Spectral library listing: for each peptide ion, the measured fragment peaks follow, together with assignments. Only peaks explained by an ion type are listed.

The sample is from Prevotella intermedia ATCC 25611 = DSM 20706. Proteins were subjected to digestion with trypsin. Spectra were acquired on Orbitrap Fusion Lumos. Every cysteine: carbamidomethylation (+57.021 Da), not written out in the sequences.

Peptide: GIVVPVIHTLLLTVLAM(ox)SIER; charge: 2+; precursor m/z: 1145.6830
110.071 <5>[Imm-H] 143.118 <9>[a2]
169.133 <6>[VP-CO internal] 171.113 <27>[b2]
175.119 <5>[y1] 197.129 <16>[VP internal]
270.181 <100>[b3] 310.213 <10>[PVI internal]
341.255 <5>[a4] 369.249 <13>[b4]
447.273 <9>[PVIH internal] 465.282 <6>[IHTL internal]
466.304 <7>[b5] 504.282 <6>[y4]
548.320 <7>[PVIHT internal] 565.370 <6>[b6]
658.352 <5>[y6-CH4SO] 661.404 <11>[PVIHTL internal]
771.438 <8>[y7-CH4SO] 815.517 <7>[b8]
916.563 <8>[b9] 929.561 <11>[y17-CH4SO^2]
952.555 <6>[y17-H2O^2] 961.557 <10>[y17^2]
962.062 <16>[y17^2+i] 971.553 <8>[y9-CH4SO]
1035.551 <15>[y9] 1084.636 <13>[y10-CH4SO]
1113.684 <8>[prec-CH4SO^2] 1142.728 <6>[b11]
1148.636 <19>[y10] 1197.721 <20>[y11-CH4SO]
1255.813 <6>[b12] 1261.717 <15>[y11]
1310.808 <17>[y12-CH4SO] 1374.802 <12>[y12]
1411.851 <22>[y13-CH4SO] 1475.851 <23>[y13]
1548.910 <35>[y14-CH4SO] 1612.907 <17>[y14]
1613.912 <20>[y14+i] 1662.003 <8>[y15-CH4SO]
1858.116 <49>[y17-CH4SO] 1922.112 <21>[y17]
How sure: firm, 99%